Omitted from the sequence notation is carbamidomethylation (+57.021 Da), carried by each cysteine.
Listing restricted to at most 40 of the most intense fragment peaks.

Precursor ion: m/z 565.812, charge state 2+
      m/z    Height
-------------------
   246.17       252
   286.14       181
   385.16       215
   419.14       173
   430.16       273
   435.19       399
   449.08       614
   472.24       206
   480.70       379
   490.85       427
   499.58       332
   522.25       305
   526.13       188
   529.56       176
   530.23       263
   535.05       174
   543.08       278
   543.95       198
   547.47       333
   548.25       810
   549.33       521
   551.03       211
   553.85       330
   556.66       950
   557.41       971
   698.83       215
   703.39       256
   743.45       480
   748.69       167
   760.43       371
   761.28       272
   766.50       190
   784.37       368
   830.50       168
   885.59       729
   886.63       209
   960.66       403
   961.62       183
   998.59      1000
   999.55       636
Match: AVSLGERATIN
Estimated confidence: 0.99
Modifications: none; Calculated monoisotopic mass: 1129.6091 Da; Matched intensity: 42%; Bonds covered: 7 of 10; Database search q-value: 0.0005; Protein: Immunoglobulin kappa variable 4-1 (IGKV4-1, P06312); Position in protein: 32-42; Organism: Homo sapiens; Precursor neutral mass: 1129.609 Da
Interpreted peaks: 998.59 [b10], 556.66 [prec-H2O 2+], 885.59 [b9], 999.55 [b10 isotope], 960.66 [y9], 480.70 [y9 2+], 760.43 [y7], 784.37 [b8], 530.23 [y10 2+], 703.39 [y6], 246.17 [y2], 886.63 [b9 isotope], 766.50 [b8-H2O], 961.62 [y9 isotope]

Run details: organism=Homo sapiens. Conditions of this sample: method: Orbitrap Fusion Lumos, chymotrypsin digest, CID. Digestion was done with chymotrypsin. Spectra were acquired by CID fragmentation. Expect fragment mass errors of up to 0.5 m/z.